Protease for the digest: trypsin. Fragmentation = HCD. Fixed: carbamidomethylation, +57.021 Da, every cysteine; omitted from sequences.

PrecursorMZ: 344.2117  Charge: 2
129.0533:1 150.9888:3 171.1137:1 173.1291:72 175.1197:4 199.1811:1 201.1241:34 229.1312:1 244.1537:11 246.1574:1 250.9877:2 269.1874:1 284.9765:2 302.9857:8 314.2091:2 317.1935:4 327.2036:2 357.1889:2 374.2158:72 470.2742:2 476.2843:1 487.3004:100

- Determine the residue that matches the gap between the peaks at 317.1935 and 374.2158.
  The gap is 57.0223, which matches glycine (G), residue mass 57.0215.

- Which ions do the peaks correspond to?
  175.12 (y1 +R), 246.16 (y2 +A), 317.19 (y3 +A), 374.22 (y4 +G), 487.30 (y5 +I), 244.15 (y5²⁺), 201.12 (b2 +SL), 314.21 (b3 +I), 229.13 (y2-NH3), 357.19 (y4-NH3), 470.27 (y5-NH3), 173.13 (a2), 171.11 (internal-IG)

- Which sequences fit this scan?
  SLIGAAR (near certain, 98%)

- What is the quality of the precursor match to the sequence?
  Theoretical m/z 344.2110; mass error +1.9 ppm.

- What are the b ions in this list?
  b2 and b3.